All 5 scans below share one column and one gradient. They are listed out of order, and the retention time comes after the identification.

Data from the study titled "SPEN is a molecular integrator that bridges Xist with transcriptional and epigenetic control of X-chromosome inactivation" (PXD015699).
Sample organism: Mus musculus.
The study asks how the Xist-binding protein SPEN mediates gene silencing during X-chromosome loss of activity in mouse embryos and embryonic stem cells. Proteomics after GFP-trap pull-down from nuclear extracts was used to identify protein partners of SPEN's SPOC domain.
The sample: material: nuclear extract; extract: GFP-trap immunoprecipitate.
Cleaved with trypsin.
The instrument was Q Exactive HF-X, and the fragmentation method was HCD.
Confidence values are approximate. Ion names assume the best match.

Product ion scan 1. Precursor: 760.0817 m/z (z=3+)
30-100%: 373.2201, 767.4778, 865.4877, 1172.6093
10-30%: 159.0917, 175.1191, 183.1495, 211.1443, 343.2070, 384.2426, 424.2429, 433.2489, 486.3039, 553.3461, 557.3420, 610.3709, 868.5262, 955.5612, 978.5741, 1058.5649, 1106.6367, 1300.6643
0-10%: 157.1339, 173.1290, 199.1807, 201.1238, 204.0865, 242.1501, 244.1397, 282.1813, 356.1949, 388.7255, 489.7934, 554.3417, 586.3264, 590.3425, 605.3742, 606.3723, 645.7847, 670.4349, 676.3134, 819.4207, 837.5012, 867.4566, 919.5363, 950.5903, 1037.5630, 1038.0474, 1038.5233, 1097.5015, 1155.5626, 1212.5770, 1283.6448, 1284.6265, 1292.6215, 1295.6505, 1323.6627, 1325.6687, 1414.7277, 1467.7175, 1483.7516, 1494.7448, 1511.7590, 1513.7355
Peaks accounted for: y1 at 175.1191, internal PL-CO at 183.1495, internal PL at 211.1443, internal LQ at 242.1501, b2 at 244.1397, internal PLA at 282.1813, b3 at 343.2070, y3-NH3 at 356.1949, y3 at 373.2201, y7++ at 384.2426, b8-H2O++ at 388.7255, b9-H2O++ at 424.2429, b9++ at 433.2489, y4 at 486.3039, b10++ at 489.7934, b5 at 553.3461, y5 at 557.3420, b6 at 610.3709, y6 at 670.4349, y7 at 767.4778, b9 at 865.4877, y8 at 868.5262, y9 at 955.5612, b10 at 978.5741, y10 at 1058.5649, b11 at 1106.6367, y11 at 1172.6093, y12-NH3 at 1283.6448, y12 at 1300.6643, b15-NH3 at 1494.7448, b15 at 1511.7590
Peptide: SRVPLGPSALQNCSTPLALPTR
Match confidence: 99%
RT: 67.0 min

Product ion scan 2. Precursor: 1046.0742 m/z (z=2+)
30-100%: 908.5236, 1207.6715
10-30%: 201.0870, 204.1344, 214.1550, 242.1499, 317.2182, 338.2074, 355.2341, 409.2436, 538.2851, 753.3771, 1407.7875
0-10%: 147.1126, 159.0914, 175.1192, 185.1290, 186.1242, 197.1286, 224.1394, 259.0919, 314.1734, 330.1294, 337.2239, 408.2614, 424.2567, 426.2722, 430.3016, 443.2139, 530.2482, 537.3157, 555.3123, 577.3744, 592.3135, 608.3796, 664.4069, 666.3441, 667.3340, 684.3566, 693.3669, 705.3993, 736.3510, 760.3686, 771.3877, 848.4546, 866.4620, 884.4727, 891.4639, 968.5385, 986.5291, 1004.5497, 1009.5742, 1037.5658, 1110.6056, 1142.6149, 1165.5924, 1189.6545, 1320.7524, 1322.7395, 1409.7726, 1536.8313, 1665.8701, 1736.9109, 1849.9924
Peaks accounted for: y1 at 147.1126, internal LA at 185.1290, y2-H2O at 186.1242, internal AE at 201.0870, y2 at 204.1344, a2 at 214.1550, b2-H2O at 224.1394, b2 at 242.1499, internal EE at 259.0919, internal LAE at 314.1734, y3 at 317.2182, internal AEE at 330.1294, b3-H2O at 337.2239, b3-NH3 at 338.2074, b3 at 355.2341, b4-H2O at 408.2614, b4-NH3 at 409.2436, b4 at 426.2722, y4 at 430.3016, internal LAEE at 443.2139, b5-NH3 at 538.2851, b5 at 555.3123, y5 at 577.3744, internal PFSFI at 592.3135, y6 at 664.4069, b6-H2O at 666.3441, b6-NH3 at 667.3340, b6 at 684.3566, internal PFSFIL at 705.3993, b7-H2O at 753.3771, b7 at 771.3877, b8-H2O at 866.4620, b8 at 884.4727, y8 at 908.5236, y9 at 1009.5742, prec-NH3++ at 1037.5658, y11-H2O at 1189.6545, y11 at 1207.6715, y12 at 1320.7524, y13 at 1407.7875, y14 at 1536.8313, y15 at 1665.8701, y16 at 1736.9109, y17 at 1849.9924
Peptide: QLLAEESLPTTPFSFILGK
Match confidence: 99%
RT: 102.9 min

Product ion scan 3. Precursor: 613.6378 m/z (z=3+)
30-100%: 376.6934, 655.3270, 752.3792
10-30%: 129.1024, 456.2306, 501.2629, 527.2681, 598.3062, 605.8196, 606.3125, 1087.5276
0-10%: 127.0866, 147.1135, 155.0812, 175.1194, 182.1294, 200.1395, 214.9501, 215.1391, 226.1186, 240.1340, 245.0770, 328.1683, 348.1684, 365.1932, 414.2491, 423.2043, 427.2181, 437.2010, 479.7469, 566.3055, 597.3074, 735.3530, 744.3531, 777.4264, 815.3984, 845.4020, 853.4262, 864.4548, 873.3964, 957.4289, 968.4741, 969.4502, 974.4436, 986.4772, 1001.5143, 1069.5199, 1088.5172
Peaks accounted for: internal PG-CO at 127.0866, internal PG at 155.0812, y1 at 175.1194, internal LT at 215.1391, internal PGA at 226.1186, b2-H2O at 240.1340, internal DE at 245.0770, y7++ at 328.1683, y8++ at 376.6934, y9++ at 427.2181, b7++ at 437.2010, y4 at 456.2306, b4 at 501.2629, y5 at 527.2681, y6 at 598.3062, y7 at 655.3270, y8-NH3 at 735.3530, b6 at 744.3531, y8 at 752.3792, a7 at 845.4020, y9 at 853.4262, b7 at 873.3964, b8-H2O at 968.4741, b8-NH3 at 969.4502, b8 at 986.4772, b9-H2O at 1069.5199, b9 at 1087.5276
Peptide: KEKDQDELTPGAAGHSR
Match confidence: 99%
RT: 19.0 min

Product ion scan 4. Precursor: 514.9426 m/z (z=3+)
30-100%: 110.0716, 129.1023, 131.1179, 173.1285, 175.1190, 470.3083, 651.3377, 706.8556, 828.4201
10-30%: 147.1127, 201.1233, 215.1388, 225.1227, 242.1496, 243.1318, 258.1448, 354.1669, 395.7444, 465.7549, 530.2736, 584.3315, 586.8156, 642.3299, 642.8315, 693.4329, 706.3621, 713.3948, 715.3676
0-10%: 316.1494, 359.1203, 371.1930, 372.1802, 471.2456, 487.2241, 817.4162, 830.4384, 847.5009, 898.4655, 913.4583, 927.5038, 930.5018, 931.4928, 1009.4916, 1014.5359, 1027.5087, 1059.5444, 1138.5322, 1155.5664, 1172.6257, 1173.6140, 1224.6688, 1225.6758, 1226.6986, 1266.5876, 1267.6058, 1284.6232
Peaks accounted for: y1-H2O at 129.1023, y1 at 147.1127, b2-NH3 at 225.1227, b2 at 242.1496, y2-NH3 at 258.1448, b3-NH3 at 354.1669, b3 at 371.1930, y7++ at 465.7549, y8++ at 530.2736, y9++ at 586.8156, y10-H2O++ at 642.3299, y10-NH3++ at 642.8315, y10++ at 651.3377, y11-H2O++ at 706.3621, y11-NH3++ at 706.8556, y11++ at 715.3676, y6 at 817.4162, y7 at 930.5018, y8 at 1059.5444, y9 at 1172.6257
Peptide: LQELELQREEQK
Match confidence: 99%
RT: 33.9 min

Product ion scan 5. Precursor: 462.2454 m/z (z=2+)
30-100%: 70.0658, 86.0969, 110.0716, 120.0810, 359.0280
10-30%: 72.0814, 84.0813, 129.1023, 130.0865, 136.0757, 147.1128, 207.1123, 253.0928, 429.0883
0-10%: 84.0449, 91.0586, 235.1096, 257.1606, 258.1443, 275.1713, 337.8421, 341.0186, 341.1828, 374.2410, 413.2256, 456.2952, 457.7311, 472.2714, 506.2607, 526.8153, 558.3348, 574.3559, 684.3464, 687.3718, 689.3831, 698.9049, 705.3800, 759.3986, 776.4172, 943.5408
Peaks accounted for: immonium V at 72.0814, immonium Q-NH3 at 84.0449, immonium K-NH3 at 84.0813, immonium L/I at 86.0969, immonium F at 120.0810, y1-H2O at 129.1023, y1-NH3 at 130.0865, y1 at 147.1128, a2 at 207.1123, b2 at 235.1096, y2-H2O at 257.1606, y2-NH3 at 258.1443, y2 at 275.1713, y3 at 374.2410, y5 at 574.3559, y6 at 689.3831, y7 at 776.4172
Peptide: FSDSLVQK
Match confidence: 99%
RT: 34.9 min